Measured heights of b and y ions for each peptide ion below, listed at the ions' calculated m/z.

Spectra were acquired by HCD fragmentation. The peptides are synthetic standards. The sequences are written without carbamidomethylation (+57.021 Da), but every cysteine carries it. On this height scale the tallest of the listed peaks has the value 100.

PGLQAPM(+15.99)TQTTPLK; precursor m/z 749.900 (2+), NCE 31
147.113	13	y1
155.081	43	b2
260.197	5	y2
268.166	40	b3
357.250	48	y3
396.224	49	b4
458.297	12	y4
467.261	50	b5
516.773	16	y9²⁺
552.292	3	y10²⁺
559.345	10	y5
616.321	3	y11²⁺
672.863	2	y12²⁺
687.404	5	y6
788.451	9	y7
812.397	2	b8
935.487	3	y8
940.456	4	b9
1032.539	100	y9
1041.503	2	b10
1103.577	40	y10
1142.551	6	b11
1231.635	10	y11
1344.719	2	y12
1401.741	5	y13

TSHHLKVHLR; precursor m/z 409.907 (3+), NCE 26
175.119	24	y1
189.087	15	b2
213.135	24	y3²⁺
262.669	22	y4²⁺
288.203	18	y2
326.146	8	b3
326.716	6	y5²⁺
352.696	14	b6²⁺
383.258	9	y6²⁺
402.230	4	b7²⁺
425.262	51	y3
451.788	100	y7²⁺
463.205	14	b4
470.759	3	b8²⁺
520.317	56	y8²⁺
524.330	41	y4
563.833	40	y9²⁺
576.289	15	b5
652.425	27	y5
704.384	3	b6
765.509	25	y6
902.568	9	y7

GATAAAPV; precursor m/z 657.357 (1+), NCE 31
215.139	100	y2
230.114	5	b3
286.176	23	y3
301.151	23	b4
372.188	63	b5
443.225	39	b6

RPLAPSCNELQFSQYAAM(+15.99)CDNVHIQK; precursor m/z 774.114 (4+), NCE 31
147.113	19	y1
254.161	13	b2
268.171	8	b5²⁺
275.171	30	y2
367.245	20	b3
388.255	34	y3
438.282	100	b4
448.724	26	b8²⁺
513.245	81	b9²⁺
525.314	43	y4
569.787	20	b10²⁺
616.282	16	y10²⁺
622.367	33	b6
624.383	7	y5
633.817	13	b11²⁺
651.800	18	y11²⁺
707.351	10	b12²⁺
733.332	30	y12²⁺
738.426	15	y6
782.398	42	b7
797.361	6	y13²⁺
853.453	14	y7
896.441	29	b8
914.411	28	y15²⁺
978.441	7	y16²⁺
1013.483	34	y8
1025.483	82	b9
1034.983	8	y17²⁺
1138.567	23	b10
1160.519	20	y9
1231.556	36	y10
1266.626	14	b11
1302.593	15	y11
1465.656	14	y12

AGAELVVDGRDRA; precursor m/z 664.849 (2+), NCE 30
129.066	2	b2
200.103	6	b3
246.156	23	y2
329.146	10	b4
361.183	3	y3
442.230	17	b5
444.238	5	y8²⁺
500.780	17	y9²⁺
541.298	14	b6
565.302	6	y10²⁺
574.306	33	y5
620.326	13	b12²⁺
629.331	100	y12²⁺
640.366	3	b7
689.333	2	y6
755.393	11	b8
788.401	3	y7
887.469	3	y8
1083.543	17	b11

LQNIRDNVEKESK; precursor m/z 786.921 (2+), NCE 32
147.113	37	y1
234.145	71	y2
242.150	25	b2
356.193	19	b3
363.187	68	y3
491.282	34	y4
605.831	6	b10²⁺
609.328	8	y10²⁺
620.325	13	y5
625.378	8	b5
670.352	89	b11²⁺
713.868	51	b12²⁺
730.379	10	y12²⁺
740.405	24	b6
833.436	8	y7
854.448	15	b7
948.463	5	y8
953.516	34	b8
1082.559	100	b9
1210.654	63	b10
1339.696	53	b11

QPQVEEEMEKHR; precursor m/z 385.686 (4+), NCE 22
175.119	14	y1
226.119	6	b2
312.178	16	y2
354.177	37	b3
396.189	2	y9³⁺
415.203	28	y6²⁺
440.273	7	y3
453.246	24	b4
471.226	30	y11³⁺
479.724	100	y7²⁺
544.245	71	y8²⁺
569.315	7	y4
582.288	2	b5
593.780	13	y9²⁺
700.356	7	y5

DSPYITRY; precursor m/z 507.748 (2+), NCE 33
182.081	7	y1
203.066	10	b2
300.119	1	b3
338.182	4	y2
406.719	87	y6²⁺
439.230	35	y3
450.235	1	y7²⁺
463.182	1	b4
552.314	99	y4
715.377	100	y5
812.430	51	y6

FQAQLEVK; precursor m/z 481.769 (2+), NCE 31
147.113	14	y1
246.181	26	y2
276.134	35	b2
347.171	5	b3
375.224	12	y3
475.230	1	b4
488.308	17	y4
616.366	10	y5
687.404	100	y6
815.462	14	y7

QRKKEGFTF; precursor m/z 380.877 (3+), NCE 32
166.086	100	y1
267.134	9	y2
285.167	7	b2
335.703	2	b5²⁺
364.214	10	b6²⁺
413.262	6	b3
437.748	19	b7²⁺
488.272	20	b8²⁺
541.357	5	b4
670.399	3	b5
727.421	5	b6
874.489	2	b7

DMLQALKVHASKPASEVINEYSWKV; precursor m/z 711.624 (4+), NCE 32
118.086	11	y1
246.181	67	y2
247.075	100	b2
360.159	27	b3
432.261	21	y3
463.224	4	y7²⁺
488.217	10	b4
518.784	7	b9²⁺
519.293	34	y4
519.766	5	y8²⁺
554.303	9	b10²⁺
559.254	18	b5
569.635	21	b16³⁺
602.657	31	b17³⁺
640.352	3	b18³⁺
661.866	22	b12²⁺
672.339	11	b6
678.366	9	b19³⁺
682.356	38	y5
710.392	4	b13²⁺
721.381	7	b20³⁺
724.720	4	y19³⁺
745.911	9	b14²⁺
761.383	13	y13²⁺
762.414	4	y20³⁺
786.094	12	y21³⁺
811.398	20	y6
828.780	7	y22³⁺
853.948	26	b16²⁺
866.474	15	y23³⁺
899.502	9	b8
903.483	41	b17²⁺
925.441	52	y7
960.025	11	b18²⁺
972.994	5	y17²⁺
1017.046	6	b19²⁺
1022.529	5	y18²⁺
1038.526	20	y8
1081.567	7	b20²⁺
1107.598	4	b10
1137.594	5	y9
1194.630	3	b11

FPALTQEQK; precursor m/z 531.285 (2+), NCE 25
147.113	3	y1
245.128	13	b2
275.171	5	y2
316.166	7	b3
404.214	1	y3
409.224	1	y7²⁺
429.250	4	b4
457.751	100	y8²⁺
530.297	1	b5
532.273	2	y4
633.320	14	y5
746.404	9	y6
787.398	3	b7
817.441	24	y7
914.494	6	y8